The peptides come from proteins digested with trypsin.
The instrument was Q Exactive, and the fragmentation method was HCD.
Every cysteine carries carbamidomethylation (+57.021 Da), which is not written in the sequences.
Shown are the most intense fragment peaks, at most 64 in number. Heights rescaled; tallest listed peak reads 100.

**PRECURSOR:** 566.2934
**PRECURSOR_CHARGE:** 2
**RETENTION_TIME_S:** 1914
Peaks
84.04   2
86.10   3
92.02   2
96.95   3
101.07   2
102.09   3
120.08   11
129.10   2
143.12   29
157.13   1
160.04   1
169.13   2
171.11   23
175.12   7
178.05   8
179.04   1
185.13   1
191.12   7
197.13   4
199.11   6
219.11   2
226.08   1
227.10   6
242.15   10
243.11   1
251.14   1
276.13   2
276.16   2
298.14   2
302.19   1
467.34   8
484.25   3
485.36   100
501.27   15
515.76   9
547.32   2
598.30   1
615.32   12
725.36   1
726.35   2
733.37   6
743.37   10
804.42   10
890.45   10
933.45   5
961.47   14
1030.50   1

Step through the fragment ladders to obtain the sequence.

The neutral mass is 1130.572 Da for the 2+ precursor at m/z 566.2934.

y ladder (C-terminus first), start = water + proton (19.018):
y1 175.12: +156.10 = R
y2 276.16: +101.04 = T
y4 501.27: +225.11 = maybe P + Q; order not shown
y5 615.32: +114.05 = N
y6 743.37: +128.05 = Q
y7 890.45: +147.08 = F
y8 961.47: +71.02 = A
What remains between the final y ion and the whole peptide (MH+)? 170.11 = maybe A + V, or G + L/I; order not shown

b ions: N-terminus first, starting mass one proton (1.007):
b2 171.11: +170.10 = maybe A + V, or G + L/I; order not shown
b3 242.15: +71.04 = A

From these steps alone: [170.10 Da]AFQN[225.11 Da]TR.

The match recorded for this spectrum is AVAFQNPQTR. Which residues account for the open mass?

170.10 Da is AV, whose residues add up to 170.106.
225.11 Da is PQ, whose residues add up to 225.111.
Peptide mass: 1130.583 Da (calculated).

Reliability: 0.99
Identified fragments: immonium Q-17 84.04, immonium Q 101.07, immonium F 120.08, a(2) 143.12, b(2) 171.11, y(1) 175.12, internal-AF-28 191.12, internal-AF 219.11, b(3) 242.15, internal-QN 243.11, internal-FQ 276.13, y(2) 276.16, y(4)-17 484.25, y(4) 501.27, y(5)-17 598.30, y(5) 615.32, y(6)-18 725.36, y(6)-17 726.35, y(6) 743.37, y(7) 890.45, y(8) 961.47